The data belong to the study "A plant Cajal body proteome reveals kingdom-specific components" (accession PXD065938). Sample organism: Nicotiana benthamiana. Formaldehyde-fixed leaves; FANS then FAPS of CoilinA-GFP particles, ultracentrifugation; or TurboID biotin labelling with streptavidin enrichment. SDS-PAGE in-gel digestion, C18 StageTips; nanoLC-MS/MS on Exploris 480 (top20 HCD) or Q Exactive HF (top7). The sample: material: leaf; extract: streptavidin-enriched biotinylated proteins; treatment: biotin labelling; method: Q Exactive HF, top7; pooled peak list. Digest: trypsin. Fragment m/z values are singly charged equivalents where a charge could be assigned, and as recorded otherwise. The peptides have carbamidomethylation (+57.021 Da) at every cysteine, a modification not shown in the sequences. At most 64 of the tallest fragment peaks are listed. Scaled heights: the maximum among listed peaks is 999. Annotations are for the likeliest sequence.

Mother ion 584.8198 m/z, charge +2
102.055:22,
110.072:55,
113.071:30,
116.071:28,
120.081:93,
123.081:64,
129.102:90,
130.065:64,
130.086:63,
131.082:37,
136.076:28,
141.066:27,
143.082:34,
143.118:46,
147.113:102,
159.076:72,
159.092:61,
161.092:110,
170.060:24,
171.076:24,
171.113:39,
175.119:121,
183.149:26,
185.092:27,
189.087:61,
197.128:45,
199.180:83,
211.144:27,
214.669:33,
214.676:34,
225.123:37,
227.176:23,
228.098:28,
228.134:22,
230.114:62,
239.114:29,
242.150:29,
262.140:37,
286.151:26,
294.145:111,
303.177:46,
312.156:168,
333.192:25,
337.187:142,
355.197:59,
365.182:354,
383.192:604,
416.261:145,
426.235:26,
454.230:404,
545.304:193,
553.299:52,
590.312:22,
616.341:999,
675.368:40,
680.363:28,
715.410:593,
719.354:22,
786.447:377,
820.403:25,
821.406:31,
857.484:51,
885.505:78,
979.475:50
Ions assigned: {"y1": 175.119, "y2": 303.177, "y3": 416.261, "y4": 545.304, "y5": 616.341, "y6": 715.410, "y7": 786.447, "y8": 857.484, "b2": 225.123, "b3": 312.156, "b4": 383.192, "b5": 454.230, "b6": 553.299, "y2-NH3": 286.151, "b3-H2O": 294.145, "b4-H2O": 365.182, "a2": 197.128, "a4": 355.197, "a5": 426.235, "int. SA-CO": 131.082, "int. SA-H2O": 141.066, "int. AA": 143.082, "int. AV-CO": 143.118, "int. SA": 159.076, "int. AV": 171.113, "int. SAA": 230.114, "int. LQ": 242.150, "imm E": 102.055}
First choice: [Gln->pyro-Glu]-QISAAVAELQR
Probability correct: 0.99
Mods: cyclisation to pyroglutamate on the N-terminus; Calculated mass: 1167.6248 Da; Bond coverage: 9 of 10; Measured neutral mass: 1167.625 Da